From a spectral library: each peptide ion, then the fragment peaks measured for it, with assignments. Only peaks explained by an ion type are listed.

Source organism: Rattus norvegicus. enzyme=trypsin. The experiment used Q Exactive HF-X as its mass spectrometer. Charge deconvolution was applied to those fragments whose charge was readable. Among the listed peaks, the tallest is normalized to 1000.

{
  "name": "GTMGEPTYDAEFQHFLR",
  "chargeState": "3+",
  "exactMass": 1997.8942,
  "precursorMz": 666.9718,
  "mz_values": [101.072, 102.055, 104.053, 110.072, 120.081, 131.082, 136.076, 141.066, 159.074, 171.113, 175.119, 181.097, 187.071, 189.069, 199.108, 272.108, 279.097, 288.202, 318.111, 347.141, 435.275, 458.169, 477.199, 572.333, 663.327, 683.359, 700.392, 847.459, 976.504, 1047.537, 1162.568, 1325.619, 1426.686, 1523.738],
  "intensity_values": [128, 298, 1000, 336, 501, 221, 381, 121, 220, 411, 311, 234, 185, 209, 363, 165, 72, 122, 140, 56, 223, 77, 241, 343, 84, 54, 250, 480, 229, 703, 453, 203, 223, 401],
  "assignment": ["imm(Q)", "imm(E)", "imm(M)", "imm(H)", "imm(F)", "a(2)", "imm(Y)", "b(2)-H2O", "b(2)", "int(PT-CO)", "y(1)", "int(PT-H2O)", "int(GE)", "int(MG)", "int(PT)", "b(3)-H2O", "int(YD)", "y(2)", "int(MGE)", "b(4)", "y(3)", "b(5)-H2O", "int(PTYD)", "y(4)", "y(10)^2", "y(5)-NH3", "y(5)", "y(6)", "y(7)", "y(8)", "y(9)", "y(10)", "y(11)", "y(12)"]
}
ID confidence: almost certain

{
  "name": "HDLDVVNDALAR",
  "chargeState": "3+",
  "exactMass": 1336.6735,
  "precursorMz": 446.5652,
  "mz_values": [110.072, 112.088, 158.093, 175.119, 229.128, 321.172, 344.146, 359.242, 481.205, 527.296, 545.304, 552.276, 580.274, 642.327, 659.348, 679.344, 793.382],
  "intensity_values": [423, 101, 265, 683, 98, 98, 62, 72, 163, 159, 267, 185, 853, 69, 1000, 74, 109],
  "assignment": ["imm(H)", "imm(R-NH3)", "y(1)-NH3", "y(1)", "y(2)-NH3", "y(6)-H2O^2", "int(DLD)", "y(3)", "b(4)", "y(5)-H2O", "y(5)", "a(5)", "b(5)", "y(6)-NH3", "y(6)", "b(6)", "b(7)"]
}
ID confidence: almost certain